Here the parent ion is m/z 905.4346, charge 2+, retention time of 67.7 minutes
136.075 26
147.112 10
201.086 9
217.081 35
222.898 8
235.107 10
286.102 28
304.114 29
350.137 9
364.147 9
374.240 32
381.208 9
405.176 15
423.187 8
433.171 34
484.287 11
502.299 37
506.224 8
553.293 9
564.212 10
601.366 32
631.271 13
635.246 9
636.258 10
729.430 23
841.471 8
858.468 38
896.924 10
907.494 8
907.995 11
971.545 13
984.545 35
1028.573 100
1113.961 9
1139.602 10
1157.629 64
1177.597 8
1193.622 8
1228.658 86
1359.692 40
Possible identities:
  SESFMAEGLEQVQNLK (confidence 99%)
Modified residues: none | Calculated mass: 1808.8615 Da | Precursor mass error: -3.8 ppm | Explained intensity: 77% | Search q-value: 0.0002 | Protein match: Succinate dehydrogenase flavoprotein subunit (frdA, P73479)
Ion assignments:
147.112: y1
201.086: int AE
217.081: b2
235.107: int SF
286.102: b3-H2O
304.114: b3
364.147: int ESF
374.240: y3
433.171: b4-H2O
484.287: y4-H2O
502.299: y4
564.212: b5-H2O
601.366: y5
635.246: b6-H2O
729.430: y6
858.468: y7
896.924: p-NH3++
971.545: y8
1028.573: y9
1139.602: y10-H2O
1157.629: y10
1228.658: y11
1359.692: y12

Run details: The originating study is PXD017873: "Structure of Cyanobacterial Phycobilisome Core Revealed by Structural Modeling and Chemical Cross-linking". The analysed material came from Synechocystis sp. PCC 6803 substr. GT-S. Recorded for this sample: treatment: BS3 chemical cross-linking. Proteins were proteolysed with trypsin. Acquired on Q Exactive HF.